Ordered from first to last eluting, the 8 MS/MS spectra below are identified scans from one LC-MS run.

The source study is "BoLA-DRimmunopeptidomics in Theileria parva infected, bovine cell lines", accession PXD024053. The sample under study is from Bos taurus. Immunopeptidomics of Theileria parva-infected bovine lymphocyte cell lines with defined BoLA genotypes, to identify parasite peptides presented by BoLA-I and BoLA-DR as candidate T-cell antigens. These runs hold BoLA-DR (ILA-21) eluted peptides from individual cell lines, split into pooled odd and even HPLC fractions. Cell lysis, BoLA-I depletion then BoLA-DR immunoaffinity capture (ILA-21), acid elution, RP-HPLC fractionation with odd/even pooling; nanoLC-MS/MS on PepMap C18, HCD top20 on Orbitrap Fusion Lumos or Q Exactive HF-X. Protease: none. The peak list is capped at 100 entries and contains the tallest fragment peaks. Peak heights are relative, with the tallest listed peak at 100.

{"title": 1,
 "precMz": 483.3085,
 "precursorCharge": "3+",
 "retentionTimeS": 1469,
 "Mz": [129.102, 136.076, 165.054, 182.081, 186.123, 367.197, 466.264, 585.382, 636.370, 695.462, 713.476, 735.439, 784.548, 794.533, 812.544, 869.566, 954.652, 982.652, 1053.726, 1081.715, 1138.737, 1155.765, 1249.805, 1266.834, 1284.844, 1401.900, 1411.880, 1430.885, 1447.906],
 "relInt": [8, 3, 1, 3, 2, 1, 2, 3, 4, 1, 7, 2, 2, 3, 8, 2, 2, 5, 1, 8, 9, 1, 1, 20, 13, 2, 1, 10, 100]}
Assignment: AKRTKKVGIVGKY
Est. probability: 0.99
Marked peaks: y1+ (182.081) | y3+ (367.197) | y4+ (466.264) | y6+ (636.370) | y7+ (735.439) | b5+ (585.382) | b6+ (713.476) | b7+ (812.544) | b8+ (869.566) | b9+ (982.652) | b10+ (1081.715) | b11+ (1138.737) | b12+ (1266.834) | b6-H2O+ (695.462) | b7-H2O+ (794.533) | b12-NH3+ (1249.805) | a7+ (784.548) | a9+ (954.652) | a10+ (1053.726) | precursor+ (1447.906) | Y immonium (136.076)

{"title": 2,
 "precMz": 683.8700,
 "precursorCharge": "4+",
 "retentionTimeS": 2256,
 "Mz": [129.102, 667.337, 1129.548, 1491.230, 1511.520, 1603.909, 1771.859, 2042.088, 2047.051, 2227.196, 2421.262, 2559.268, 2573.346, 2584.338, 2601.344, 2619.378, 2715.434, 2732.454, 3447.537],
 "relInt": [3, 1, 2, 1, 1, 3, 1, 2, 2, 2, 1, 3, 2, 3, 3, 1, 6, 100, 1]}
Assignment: IQRPPKIQVYSRHPPEDGKPNYL
Est. probability: 0.90
Marked peaks: y10+ (1129.548) | y15+ (1771.859) | y22+ (2619.378) | b13+ (1603.909) | b17+ (2042.088) | b19+ (2227.196) | b22+ (2601.344) | b21-NH3+ (2421.262) | b22-NH3+ (2584.338) | a22+ (2573.346) | precursor+ (2732.454)

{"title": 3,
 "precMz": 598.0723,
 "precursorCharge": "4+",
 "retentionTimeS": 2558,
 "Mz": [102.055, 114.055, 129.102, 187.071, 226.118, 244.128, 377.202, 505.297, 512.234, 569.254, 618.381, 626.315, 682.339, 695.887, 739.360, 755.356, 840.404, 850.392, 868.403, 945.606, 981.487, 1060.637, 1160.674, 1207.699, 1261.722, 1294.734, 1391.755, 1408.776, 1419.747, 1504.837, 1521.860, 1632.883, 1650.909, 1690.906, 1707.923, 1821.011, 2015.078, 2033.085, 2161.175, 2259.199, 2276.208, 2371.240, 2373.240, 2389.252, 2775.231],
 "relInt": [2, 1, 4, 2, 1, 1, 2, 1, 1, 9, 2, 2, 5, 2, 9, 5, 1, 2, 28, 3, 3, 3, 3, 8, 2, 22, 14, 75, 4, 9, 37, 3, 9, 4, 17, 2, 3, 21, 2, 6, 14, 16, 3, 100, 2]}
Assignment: (+42.01)-ADKPDLGEINSFDKAKLKKTE
Est. probability: 0.99
Marked peaks: y3+ (377.202) | y4+ (505.297) | y5+ (618.381) | y8+ (945.606) | y9+ (1060.637) | y10+ (1207.699) | y11+ (1294.734) | y12+ (1408.776) | y13+ (1521.860) | y14+ (1650.909) | y15+ (1707.923) | y16+ (1821.011) | y18+ (2033.085) | y19+ (2161.175) | y20+ (2276.208) | b1+ (114.055) | b5+ (569.254) | b6+ (682.339) | b7+ (739.360) | b8+ (868.403) | b9+ (981.487) | y12-NH3+ (1391.755) | y12-H2O++ (695.887) | y13-NH3+ (1504.837) | y14-H2O+ (1632.883) | y15-NH3+ (1690.906) | y18-H2O+ (2015.078) | y20-NH3+ (2259.199) | b8-H2O+ (850.392) | a8+ (840.404) | precursor+ (2389.252) | internal GE (187.071) | internal DK (244.128) | internal PDLGE (512.234) | E immonium (102.055)

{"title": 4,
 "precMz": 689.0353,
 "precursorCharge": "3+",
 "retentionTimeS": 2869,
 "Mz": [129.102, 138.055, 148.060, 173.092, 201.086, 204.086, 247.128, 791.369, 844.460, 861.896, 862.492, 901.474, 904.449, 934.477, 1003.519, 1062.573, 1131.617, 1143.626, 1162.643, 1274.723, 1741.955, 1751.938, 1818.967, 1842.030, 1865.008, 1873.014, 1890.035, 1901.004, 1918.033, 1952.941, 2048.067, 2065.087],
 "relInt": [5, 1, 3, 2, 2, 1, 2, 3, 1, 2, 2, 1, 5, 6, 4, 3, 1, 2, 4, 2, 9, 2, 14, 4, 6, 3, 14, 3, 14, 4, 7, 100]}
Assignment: AEIGRYPFKVLNKNGMVE
Est. probability: 0.99
Marked peaks: y1+ (148.060) | y2+ (247.128) | y7+ (791.369) | y8+ (904.449) | y9+ (1003.519) | y10+ (1131.617) | y16+ (1865.008) | b2+ (201.086) | b8+ (934.477) | b9+ (1062.573) | b11+ (1274.723) | b15++ (844.460) | b16+ (1818.967) | b17+ (1918.033) | b10-H2O+ (1143.626) | b16-NH3++ (901.474) | b17-NH3+ (1901.004) | a2+ (173.092) | a17+ (1890.035) | precursor+ (2065.087)

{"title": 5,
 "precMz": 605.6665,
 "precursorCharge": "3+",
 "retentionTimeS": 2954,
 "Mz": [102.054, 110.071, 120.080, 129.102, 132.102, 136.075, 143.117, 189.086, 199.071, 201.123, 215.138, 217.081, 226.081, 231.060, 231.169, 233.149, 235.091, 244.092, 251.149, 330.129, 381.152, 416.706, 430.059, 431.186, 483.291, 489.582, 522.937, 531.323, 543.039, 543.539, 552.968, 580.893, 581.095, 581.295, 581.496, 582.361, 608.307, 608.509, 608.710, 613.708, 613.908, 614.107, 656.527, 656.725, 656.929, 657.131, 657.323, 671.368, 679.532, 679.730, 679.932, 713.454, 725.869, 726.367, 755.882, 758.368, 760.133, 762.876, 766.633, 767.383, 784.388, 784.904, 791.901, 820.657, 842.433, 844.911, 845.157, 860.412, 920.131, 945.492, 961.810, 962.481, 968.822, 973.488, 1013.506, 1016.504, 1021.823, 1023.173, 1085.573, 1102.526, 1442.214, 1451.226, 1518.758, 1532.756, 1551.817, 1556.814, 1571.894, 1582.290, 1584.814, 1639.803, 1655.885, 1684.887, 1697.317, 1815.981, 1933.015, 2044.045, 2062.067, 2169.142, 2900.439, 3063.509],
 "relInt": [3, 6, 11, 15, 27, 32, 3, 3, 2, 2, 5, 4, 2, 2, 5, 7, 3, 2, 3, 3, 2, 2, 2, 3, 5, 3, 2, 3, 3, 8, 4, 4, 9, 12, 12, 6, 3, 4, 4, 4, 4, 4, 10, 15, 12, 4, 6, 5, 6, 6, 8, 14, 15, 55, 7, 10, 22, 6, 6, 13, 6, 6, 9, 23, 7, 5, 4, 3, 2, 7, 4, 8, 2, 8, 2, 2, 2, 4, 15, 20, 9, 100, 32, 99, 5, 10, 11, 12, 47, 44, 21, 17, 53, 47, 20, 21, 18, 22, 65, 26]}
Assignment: NEHGKFFIEPKTGVVL
Est. probability: 0.90
Marked peaks: y1+ (132.102) | y2+ (231.169) | y7+ (713.454) | y14+ (1571.894) | b2+ (244.092) | b3+ (381.152) | b7+ (860.412) | b8+ (973.488) | b9+ (1102.526) | b14+ (1584.814) | b2-H2O+ (226.081) | b14-NH3++ (784.388) | a8+ (945.492) | a14+ (1556.814) | E immonium (102.054) | H immonium (110.071) | F immonium (120.080)

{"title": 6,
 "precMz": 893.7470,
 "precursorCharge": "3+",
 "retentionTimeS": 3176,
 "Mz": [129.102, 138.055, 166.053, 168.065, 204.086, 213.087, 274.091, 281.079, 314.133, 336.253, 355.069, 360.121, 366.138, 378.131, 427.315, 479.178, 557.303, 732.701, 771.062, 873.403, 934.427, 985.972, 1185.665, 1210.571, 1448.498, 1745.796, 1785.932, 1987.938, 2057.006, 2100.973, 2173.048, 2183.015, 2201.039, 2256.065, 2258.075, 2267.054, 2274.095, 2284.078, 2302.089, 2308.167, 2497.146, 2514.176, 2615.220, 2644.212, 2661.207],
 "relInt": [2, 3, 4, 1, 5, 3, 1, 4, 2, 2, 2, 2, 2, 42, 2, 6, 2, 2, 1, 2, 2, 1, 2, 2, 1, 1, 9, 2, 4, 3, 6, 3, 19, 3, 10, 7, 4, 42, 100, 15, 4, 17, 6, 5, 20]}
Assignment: EDEDAYKKQFSQYIKNNVTPDM(+15.99)
Est. probability: 0.90
Marked peaks: y1+ (166.053) | y2+ (281.079) | y3+ (378.131) | y4+ (479.178) | y8+ (934.427) | y10+ (1210.571) | b14+ (1745.796) | b14++ (873.403) | b16+ (1987.938) | b18+ (2201.039) | b19+ (2302.089) | b21+ (2514.176) | y3-CH4SO+ (314.133) | y3-H2O+ (360.121) | y18-H2O+ (2173.048) | b18-H2O+ (2183.015) | b19-H2O+ (2284.078) | b21-NH3+ (2497.146) | a19+ (2274.095) | internal PD (213.087)

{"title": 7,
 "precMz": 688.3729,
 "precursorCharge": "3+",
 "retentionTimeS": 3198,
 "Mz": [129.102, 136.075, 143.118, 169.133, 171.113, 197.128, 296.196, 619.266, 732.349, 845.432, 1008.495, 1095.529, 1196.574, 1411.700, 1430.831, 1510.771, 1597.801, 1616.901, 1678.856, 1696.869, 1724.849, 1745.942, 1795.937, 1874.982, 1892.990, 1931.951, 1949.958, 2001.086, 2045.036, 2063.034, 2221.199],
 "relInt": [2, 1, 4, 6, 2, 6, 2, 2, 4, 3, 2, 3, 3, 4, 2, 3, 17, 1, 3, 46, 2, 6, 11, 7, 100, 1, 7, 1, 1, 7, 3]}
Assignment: AVPVVSVSKTSYLLREGEE
Est. probability: 0.99
Marked peaks: y5+ (619.266) | y6+ (732.349) | y7+ (845.432) | y8+ (1008.495) | y9+ (1095.529) | y10+ (1196.574) | y12+ (1411.700) | y13+ (1510.771) | y14+ (1597.801) | y15+ (1696.869) | y16+ (1795.937) | y17+ (1892.990) | b2+ (171.113) | y15-H2O+ (1678.856) | y17-H2O+ (1874.982) | a2+ (143.118) | internal VP-CO (169.133) | internal VP (197.128) | internal VPV (296.196) | Y immonium (136.075)

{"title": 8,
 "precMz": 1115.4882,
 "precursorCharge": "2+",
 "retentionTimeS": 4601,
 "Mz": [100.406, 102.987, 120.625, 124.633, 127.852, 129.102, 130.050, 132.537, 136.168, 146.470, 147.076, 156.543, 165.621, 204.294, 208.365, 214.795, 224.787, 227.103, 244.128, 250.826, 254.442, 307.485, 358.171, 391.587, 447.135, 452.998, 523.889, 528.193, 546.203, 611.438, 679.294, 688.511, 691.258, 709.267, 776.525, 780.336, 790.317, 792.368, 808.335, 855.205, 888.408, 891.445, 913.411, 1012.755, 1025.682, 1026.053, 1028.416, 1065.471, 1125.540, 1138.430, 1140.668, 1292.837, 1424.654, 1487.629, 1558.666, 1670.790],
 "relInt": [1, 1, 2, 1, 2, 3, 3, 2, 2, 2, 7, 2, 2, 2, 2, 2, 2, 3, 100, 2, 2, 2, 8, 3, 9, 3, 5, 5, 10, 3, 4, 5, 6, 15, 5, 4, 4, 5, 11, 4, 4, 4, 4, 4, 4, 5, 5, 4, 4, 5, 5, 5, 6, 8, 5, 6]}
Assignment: TDDDVYVGYESLELADSNPQ
Est. probability: 0.90
Marked peaks: y1+ (147.076) | y2+ (244.128) | y3+ (358.171) | b4+ (447.135) | b5+ (546.203) | b6+ (709.267) | b7+ (808.335) | b9+ (1028.416) | y1-NH3+ (130.050) | y2-NH3+ (227.103) | b5-H2O+ (528.193) | b6-H2O+ (691.258) | b7-H2O+ (790.317) | a7+ (780.336)